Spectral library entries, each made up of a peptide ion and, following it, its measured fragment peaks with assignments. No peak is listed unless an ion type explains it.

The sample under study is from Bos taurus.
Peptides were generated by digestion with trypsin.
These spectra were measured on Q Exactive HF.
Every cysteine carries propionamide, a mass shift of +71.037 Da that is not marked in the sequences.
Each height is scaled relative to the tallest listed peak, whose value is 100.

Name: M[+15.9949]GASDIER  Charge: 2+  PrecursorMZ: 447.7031
[84.045, 20] E-H2O immonium
[86.097, 58] L/I immonium
[102.055, 16] E immonium
[141.066, 23] b2-CH4SO
[175.118, 68] y1
[205.064, 39] b2
[212.103, 26] b3-CH4SO
[276.101, 22] b3
[304.164, 15] y2
[415.703, 100] precursor-CH4SO²⁺
[417.245, 21] y3
[439.193, 32] precursor-NH3²⁺
[619.306, 45] y5
[690.343, 23] y6
[747.368, 14] y7
Confidence: 99%

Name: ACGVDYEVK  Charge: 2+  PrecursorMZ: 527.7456
[84.045, 19] E-H2O immonium
[84.081, 32] K-NH3 immonium
[129.102, 39] y1-H2O
[130.086, 15] y1-NH3
[136.075, 23] Y immonium
[147.112, 38] y1
[218.095, 100] a2
[246.090, 47] b2
[246.181, 32] y2
[492.233, 12] y8²⁺
[538.286, 24] y4
[653.310, 23] y5
[752.385, 12] y6
[809.403, 78] y7
Confidence: 99%

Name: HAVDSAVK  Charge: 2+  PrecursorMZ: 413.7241
[72.081, 71] V immonium
[84.081, 38] K-NH3 immonium
[110.071, 100] H immonium
[129.102, 63] y1-H2O
[130.086, 40] y1-NH3
[147.112, 72] y1
[181.109, 20] a2
[209.104, 43] b2
[246.180, 14] y2
[404.250, 11] y4
[423.197, 11] b4
[510.228, 9] b5
[563.255, 18] b6-H2O
[581.266, 26] b6
[618.344, 13] y6
[689.379, 15] y7
Confidence: 99%

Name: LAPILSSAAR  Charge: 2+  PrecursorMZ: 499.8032
[70.066, 65] P immonium
[86.097, 100] L/I immonium
[157.133, 12] a2
[173.127, 5] internal-LS-CO
[175.119, 13] y1
[183.149, 47] internal-PI-CO
[185.128, 8] b2
[201.124, 9] internal-LS
[211.144, 31] internal-PI
[324.226, 5] internal-PIL
[404.227, 7] y4
[407.743, 40] y8²⁺
[491.255, 19] y5
[604.338, 51] y6
[717.425, 7] y7
[814.475, 11] y8
Confidence: 99%

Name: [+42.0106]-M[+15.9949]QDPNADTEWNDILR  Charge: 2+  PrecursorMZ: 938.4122
[175.119, 30] y1
[190.053, 74] b1
[398.168, 34] internal-DPNA
[433.142, 36] b3
[516.316, 21] y4
[630.356, 28] y5
[816.437, 34] y6
[1046.517, 57] y8
[1161.559, 26] y9
[1232.570, 30] y10
[1443.678, 100] y12
Confidence: 99%

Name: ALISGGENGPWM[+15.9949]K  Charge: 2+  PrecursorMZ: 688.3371
[129.102, 46] y1-H2O
[147.113, 41] y1
[157.134, 62] a2
[185.128, 100] b2
[294.149, 13] y2
[385.242, 17] b4
[596.277, 19] y11²⁺
[634.304, 15] y5
[991.421, 45] y9
[1014.469, 48] y10-CH4SO
[1078.458, 66] y10
Confidence: 99%